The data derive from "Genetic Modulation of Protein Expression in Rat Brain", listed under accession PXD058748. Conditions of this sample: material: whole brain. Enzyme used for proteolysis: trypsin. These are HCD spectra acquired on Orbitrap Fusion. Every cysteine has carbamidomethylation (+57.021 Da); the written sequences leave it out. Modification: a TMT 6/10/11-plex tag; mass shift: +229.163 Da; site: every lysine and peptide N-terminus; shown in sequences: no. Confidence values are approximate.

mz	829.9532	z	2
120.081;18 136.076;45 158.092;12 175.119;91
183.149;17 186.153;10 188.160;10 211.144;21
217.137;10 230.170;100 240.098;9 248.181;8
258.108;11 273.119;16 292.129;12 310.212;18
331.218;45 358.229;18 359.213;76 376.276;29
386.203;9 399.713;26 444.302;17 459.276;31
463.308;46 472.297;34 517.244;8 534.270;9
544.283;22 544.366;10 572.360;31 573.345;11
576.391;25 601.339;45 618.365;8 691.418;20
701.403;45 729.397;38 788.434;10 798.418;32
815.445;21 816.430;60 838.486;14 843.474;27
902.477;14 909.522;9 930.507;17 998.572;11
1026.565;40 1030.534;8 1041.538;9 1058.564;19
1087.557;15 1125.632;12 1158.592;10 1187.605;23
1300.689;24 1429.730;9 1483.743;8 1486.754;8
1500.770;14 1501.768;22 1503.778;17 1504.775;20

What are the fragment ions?
y1 +R = 175.119, y4 +MLD = 534.270, y7 +PLV = 843.474, y8 +S = 930.507, y9 +Q = 1058.564, y10 +E = 1187.605, y11 +I = 1300.689, b1 +E = 359.213, b2 +I = 472.297, b3 +E = 601.339, b4 +Q = 729.397, b5 +S = 816.430, b7 +PL = 1026.565, b8 +V = 1125.632, y1-NH3 = 158.092, y2-NH3 = 273.119, y3-NH3 = 386.203, y4-NH3 = 517.244, y9-NH3 = 1041.538, b5-H2O = 798.418, a1 = 331.218, a2 = 444.302, a3 = 573.345, a5 = 788.434, a7 = 998.572, int. PL-CO = 183.149, int. PL = 211.144, int. EQ-H2O = 240.098, int. EQ = 258.108, int. PLV = 310.212, cleaved tag = 230.170

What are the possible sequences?
EIEQSPLVMLDR, high
Probably mixed in: QTIENSQGAYQEAFDISK (3+), giving y1 = 376.276, b2 = 459.276, y2 = 463.308, b3 = 572.360, y3 = 576.391, y4 = 691.418, b4 = 701.403, b5 = 815.445, y5 = 838.486, b6 = 902.477, y6 = 909.522, b7 = 1030.534, b8 = 1087.557, b9 = 1158.592